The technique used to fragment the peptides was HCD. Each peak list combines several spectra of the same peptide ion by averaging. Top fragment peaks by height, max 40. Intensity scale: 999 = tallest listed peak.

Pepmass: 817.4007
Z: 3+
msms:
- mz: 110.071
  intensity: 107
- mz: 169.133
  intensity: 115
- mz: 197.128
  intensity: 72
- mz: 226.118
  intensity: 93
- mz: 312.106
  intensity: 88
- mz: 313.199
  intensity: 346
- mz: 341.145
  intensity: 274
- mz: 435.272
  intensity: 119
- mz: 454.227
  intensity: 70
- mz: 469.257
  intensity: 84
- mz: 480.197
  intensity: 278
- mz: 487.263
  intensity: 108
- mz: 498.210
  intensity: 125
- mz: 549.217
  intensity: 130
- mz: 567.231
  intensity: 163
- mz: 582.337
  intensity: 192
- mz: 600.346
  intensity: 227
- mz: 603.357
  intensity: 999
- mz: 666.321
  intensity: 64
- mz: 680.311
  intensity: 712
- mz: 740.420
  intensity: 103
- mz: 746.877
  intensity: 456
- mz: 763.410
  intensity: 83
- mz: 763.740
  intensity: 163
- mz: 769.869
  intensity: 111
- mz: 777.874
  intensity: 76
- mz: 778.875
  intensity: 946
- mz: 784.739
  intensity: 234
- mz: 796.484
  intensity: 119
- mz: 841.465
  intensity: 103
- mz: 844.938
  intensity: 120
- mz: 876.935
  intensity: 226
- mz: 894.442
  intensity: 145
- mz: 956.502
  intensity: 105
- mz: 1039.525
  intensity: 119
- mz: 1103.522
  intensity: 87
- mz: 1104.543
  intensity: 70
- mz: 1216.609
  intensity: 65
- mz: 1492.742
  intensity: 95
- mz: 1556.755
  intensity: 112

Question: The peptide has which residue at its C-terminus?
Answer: K, lysine.

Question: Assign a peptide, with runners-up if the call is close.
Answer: [+144.1021]-S[+79.9663]VSSIPVPQDIM[+15.9949]DTHPASGK[+144.1021]
Certainty: confident

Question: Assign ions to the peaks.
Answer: y3 +SGK[+144.1021] at 435.272 | y5 +PA at 603.357 | y6 +H at 740.420 | y7 +T at 841.465 | y8 +D at 956.502 | y9 +M[+15.9949] at 1103.522 | y10 +I at 1216.609 | y11 2+ +D at 666.321 | y13 +PQ at 1556.755 | y13 2+ at 778.875 | y15 2+ +PV at 876.935 | b1 +[+144.1021]-S[+79.9663] at 312.106 | b3 +VS at 498.210 | b7 at 894.442 | y9-CH4SO at 1039.525 | y13-CH4SO at 1492.742 | y13-CH4SO 2+ at 746.877 | y13-H2O 2+ at 769.869 | y15-CH4SO 2+ at 844.938 | b2-H3PO4 at 313.199 | b3-H2O at 480.197 | b4-H3PO4 at 487.263 | b4-H2O at 567.231 | b5-H3PO4 at 600.346 | b5-H2O at 680.311 | prec-H3PO4 3+ at 784.739 | int PV-CO at 169.133 | int PV at 197.128 | int PQ at 226.118 | int PQD at 341.145 | int PQDI at 454.227 | Imm-H at 110.071 | y9 isotope at 1104.543

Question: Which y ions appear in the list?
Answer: y3, y5, y6, y7, y8, y9, y10, y11, y13 and y15.

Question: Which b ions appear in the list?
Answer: b1, b3 and b7.

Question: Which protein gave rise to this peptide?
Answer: Autophagy-related protein 16-1 (Atg16l1, Q8C0J2), residues 287 to 306.

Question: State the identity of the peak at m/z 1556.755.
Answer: Peak m/z 1556.755 -> y13: the last 13 residues (PQDIMDTHPASGK), charge 1+.